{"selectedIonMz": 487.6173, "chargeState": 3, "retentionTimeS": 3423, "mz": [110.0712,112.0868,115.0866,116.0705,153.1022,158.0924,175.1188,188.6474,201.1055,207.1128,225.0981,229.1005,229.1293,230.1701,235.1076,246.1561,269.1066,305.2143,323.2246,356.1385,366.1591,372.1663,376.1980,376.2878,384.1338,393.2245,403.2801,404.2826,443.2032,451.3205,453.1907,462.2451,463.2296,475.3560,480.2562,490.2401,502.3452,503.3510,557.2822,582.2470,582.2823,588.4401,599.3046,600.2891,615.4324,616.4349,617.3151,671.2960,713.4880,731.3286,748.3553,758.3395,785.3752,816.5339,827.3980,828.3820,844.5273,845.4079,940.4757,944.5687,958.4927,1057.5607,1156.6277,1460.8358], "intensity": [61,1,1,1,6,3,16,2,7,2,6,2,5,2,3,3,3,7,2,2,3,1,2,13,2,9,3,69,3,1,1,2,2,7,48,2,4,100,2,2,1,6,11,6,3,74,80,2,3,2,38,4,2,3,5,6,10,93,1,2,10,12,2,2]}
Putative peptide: [+304.2071]-VVLPMHSFAR (very strong, 99%)
Modified residues: a TMTpro tag on the N-terminus | Calculated monoisotopic mass: 1459.8294 Da | Intensity explained: 95% | Bond coverage: 9 of 9 | From protein: Trafficking protein particle complex subunit 10 (Trappc10, F1MAQ4) | Organism: Rattus norvegicus
Explained peaks:
175.1188	y1
246.1561	y2
393.2245	y3
480.2562	y4
617.3151	y5
748.3553	y6
845.4079	y7
958.4927	y8
1057.5607	y9
404.2826	b1
503.3510	b2
616.4349	b3
713.4880	b4
844.5273	b5
158.0924	y1-NH3
229.1293	y2-NH3
376.1980	y3-NH3
462.2451	y4-H2O
463.2296	y4-NH3
599.3046	y5-H2O
600.2891	y5-NH3
731.3286	y6-NH3
827.3980	y7-H2O
828.3820	y7-NH3
940.4757	y8-H2O
376.2878	a1
475.3560	a2
588.4401	a3
816.5339	a5
1460.8358	precursor
201.1055	PM-CO internal
207.1128	SF-CO internal
225.0981	HS internal
229.1005	PM internal
235.1076	SF internal
269.1066	MH internal
356.1385	MHS internal
366.1591	PMH internal
372.1663	HSF internal
443.2032	HSFA internal
453.1907	PMHS internal
671.2960	PMHSFA internal
110.0712	H immonium
112.0868	R-NH3 immonium
305.2143	tag ion

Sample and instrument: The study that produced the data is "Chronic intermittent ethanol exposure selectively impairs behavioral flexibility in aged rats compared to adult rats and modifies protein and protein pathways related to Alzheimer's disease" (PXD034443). Sample source (organism): Rattus norvegicus. Recorded for this sample: material: hippocampus; time: young adult (8 weeks old at start); tmt mix: ethanol gavage and water gavage rats; fraction: 20. The protein sample was treated with trypsin for digestion. Note that the instrument was Q Exactive HF.